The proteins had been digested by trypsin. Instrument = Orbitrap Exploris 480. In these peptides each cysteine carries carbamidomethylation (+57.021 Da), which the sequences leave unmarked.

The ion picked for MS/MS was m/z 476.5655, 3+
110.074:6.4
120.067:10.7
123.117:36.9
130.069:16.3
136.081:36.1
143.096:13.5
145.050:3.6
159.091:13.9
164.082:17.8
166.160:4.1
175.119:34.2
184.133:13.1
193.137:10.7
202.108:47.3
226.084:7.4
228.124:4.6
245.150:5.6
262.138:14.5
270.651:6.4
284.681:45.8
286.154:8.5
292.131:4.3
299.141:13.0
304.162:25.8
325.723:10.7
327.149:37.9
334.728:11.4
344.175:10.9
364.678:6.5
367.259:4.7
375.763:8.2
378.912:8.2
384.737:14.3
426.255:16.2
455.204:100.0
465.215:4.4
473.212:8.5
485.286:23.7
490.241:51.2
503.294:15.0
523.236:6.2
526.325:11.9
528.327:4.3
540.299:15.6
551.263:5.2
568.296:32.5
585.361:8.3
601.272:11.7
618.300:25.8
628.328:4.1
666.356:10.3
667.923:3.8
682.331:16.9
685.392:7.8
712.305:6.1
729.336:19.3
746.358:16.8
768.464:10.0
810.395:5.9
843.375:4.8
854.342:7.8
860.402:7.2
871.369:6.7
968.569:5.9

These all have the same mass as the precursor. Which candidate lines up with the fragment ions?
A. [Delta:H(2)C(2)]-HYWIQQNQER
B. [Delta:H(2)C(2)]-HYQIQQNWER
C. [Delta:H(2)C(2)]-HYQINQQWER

C. A count of matched b and y ions gives 4 for A, 8 for B and 11 for C.

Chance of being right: 85%
Annotated peaks:
mz,ion
159.09,imm W
164.08,b1
175.12,y1
286.15,y2-H2O
292.13,int YQ
304.16,y2
327.15,b2
364.68,y5-H2O++
455.20,b3
473.21,y3-NH3
490.24,y3
551.26,b4-NH3
601.27,y4-NH3
618.30,y4
682.33,b5
729.34,y5-NH3
746.36,y5
810.40,b6
843.38,y6-NH3
860.40,y6